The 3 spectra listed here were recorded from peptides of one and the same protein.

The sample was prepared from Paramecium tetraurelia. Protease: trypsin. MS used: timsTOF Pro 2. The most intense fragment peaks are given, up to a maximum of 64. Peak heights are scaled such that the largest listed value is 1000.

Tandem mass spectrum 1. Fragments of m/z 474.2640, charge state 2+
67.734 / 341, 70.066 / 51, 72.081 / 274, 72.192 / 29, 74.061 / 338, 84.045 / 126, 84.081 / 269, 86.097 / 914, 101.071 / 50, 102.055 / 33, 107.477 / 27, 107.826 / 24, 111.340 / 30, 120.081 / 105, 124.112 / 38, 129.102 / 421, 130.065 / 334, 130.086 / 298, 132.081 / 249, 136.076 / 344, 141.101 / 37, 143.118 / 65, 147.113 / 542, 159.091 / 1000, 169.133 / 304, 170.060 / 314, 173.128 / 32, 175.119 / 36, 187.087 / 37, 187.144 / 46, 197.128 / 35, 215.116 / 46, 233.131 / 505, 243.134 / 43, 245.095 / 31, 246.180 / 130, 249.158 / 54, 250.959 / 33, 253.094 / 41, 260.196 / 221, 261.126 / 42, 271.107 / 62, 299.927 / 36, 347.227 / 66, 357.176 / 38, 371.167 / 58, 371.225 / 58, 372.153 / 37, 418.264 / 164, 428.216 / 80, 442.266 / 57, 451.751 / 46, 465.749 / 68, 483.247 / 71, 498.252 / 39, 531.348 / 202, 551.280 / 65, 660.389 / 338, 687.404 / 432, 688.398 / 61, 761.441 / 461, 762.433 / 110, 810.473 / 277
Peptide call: WTELATVK - near certain
Annotated peaks: 72.08 is V immonium | 74.06 is T immonium | 84.05 is E-H2O immonium | 84.08 is K-NH3 immonium | 86.10 is L/I immonium | 102.06 is E immonium | 129.10 is y1-H2O | 130.09 is y1-NH3 | 147.11 is y1 | 159.09 is W immonium | 243.13 is EL internal | 246.18 is y2 | 347.23 is y3 | 418.26 is y4 | 465.75 is prec-NH3++ | 531.35 is y5 | 660.39 is y6 | 761.44 is y7

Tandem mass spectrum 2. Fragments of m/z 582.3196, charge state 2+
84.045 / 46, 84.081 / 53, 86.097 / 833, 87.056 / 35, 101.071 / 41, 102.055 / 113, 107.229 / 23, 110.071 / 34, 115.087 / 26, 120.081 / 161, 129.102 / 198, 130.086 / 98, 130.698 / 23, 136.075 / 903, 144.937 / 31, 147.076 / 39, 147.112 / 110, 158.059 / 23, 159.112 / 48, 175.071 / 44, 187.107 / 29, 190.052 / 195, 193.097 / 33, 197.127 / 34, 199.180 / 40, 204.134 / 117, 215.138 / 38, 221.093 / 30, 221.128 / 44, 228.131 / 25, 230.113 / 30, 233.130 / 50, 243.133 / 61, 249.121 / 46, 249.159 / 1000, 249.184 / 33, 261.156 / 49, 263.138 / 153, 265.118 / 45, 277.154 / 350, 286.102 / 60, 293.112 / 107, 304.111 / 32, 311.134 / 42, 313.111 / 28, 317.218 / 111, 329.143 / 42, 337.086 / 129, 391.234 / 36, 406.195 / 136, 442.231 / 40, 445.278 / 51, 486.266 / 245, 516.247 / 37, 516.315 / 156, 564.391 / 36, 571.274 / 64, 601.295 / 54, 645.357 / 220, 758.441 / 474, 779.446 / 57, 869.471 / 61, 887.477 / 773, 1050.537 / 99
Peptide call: LYEIEAQLGK - near certain
Annotated peaks: 84.05 is E-H2O immonium | 84.08 is K-NH3 immonium | 86.10 is L/I immonium | 101.07 is Q immonium | 102.06 is E immonium | 129.10 is y1-H2O | 130.09 is y1-NH3 | 136.08 is Y immonium | 147.11 is y1 | 187.11 is y2-NH3 | 204.13 is y2 | 215.14 is EI-CO internal | 243.13 is EI internal | 249.16 is a2 | 265.12 is YE-CO internal | 277.15 is b2 | 293.11 is YE internal | 311.13 is EAQ-H2O internal | 317.22 is y3 | 329.14 is EAQ internal | 406.20 is b3 | 442.23 is IEAQ internal | 445.28 is y4 | 516.32 is y5 | 645.36 is y6 | 758.44 is y7 | 869.47 is y8-H2O | 887.48 is y8 | 1050.54 is y9

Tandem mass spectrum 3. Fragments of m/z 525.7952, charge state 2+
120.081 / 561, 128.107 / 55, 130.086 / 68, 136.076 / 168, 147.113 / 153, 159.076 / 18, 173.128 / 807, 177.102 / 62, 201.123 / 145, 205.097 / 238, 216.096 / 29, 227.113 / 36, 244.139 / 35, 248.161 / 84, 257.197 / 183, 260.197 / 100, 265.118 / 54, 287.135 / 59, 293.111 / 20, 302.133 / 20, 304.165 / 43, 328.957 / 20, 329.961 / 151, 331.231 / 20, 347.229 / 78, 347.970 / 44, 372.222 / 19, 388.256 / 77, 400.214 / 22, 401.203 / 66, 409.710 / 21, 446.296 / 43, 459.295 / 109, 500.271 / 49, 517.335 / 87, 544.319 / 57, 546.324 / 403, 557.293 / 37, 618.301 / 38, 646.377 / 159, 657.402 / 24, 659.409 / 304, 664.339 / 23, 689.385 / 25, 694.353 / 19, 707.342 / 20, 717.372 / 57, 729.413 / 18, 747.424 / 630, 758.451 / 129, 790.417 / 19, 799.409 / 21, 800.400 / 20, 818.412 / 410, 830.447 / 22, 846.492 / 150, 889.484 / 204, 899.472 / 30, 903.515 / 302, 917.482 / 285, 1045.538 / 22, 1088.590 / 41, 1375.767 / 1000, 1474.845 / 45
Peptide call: FGVTEAVVTK - near certain
Annotated peaks: 120.08 is F immonium | 130.09 is y1-NH3 | 147.11 is y1 | 177.10 is a2 | 205.10 is b2 | 248.16 is y2 | 302.13 is TEA internal | 304.17 is b3 | 347.23 is y3 | 401.20 is VTEA internal | 446.30 is y4 | 517.34 is y5 | 646.38 is y6 | 729.41 is y7-H2O | 747.42 is y7 | 846.49 is y8 | 903.52 is y9
Apparently also in the isolation window: TVSRPYGGVLSAGALK, 3+, precursor 525.97. Ions: 201.12 is b2 | 260.20 is y2 | 331.23 is y3 | 388.26 is y4 | 459.30 is y5 | 546.32 is y6 | 659.41 is y7 | 818.41 is b8 | 917.48 is b9 | 1375.77 is y14 | 1474.85 is y15

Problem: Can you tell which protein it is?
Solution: Phosphagen kinase C-terminal domain-containing protein (GSPATT00017123001, A0DI85).

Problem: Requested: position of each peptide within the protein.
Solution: WTELATVK (31-38), FGVTEAVVTK (356-365), LYEIEAQLGK (374-383).

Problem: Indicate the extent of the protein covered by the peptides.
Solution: That is 28 of 388 residues, so 7%.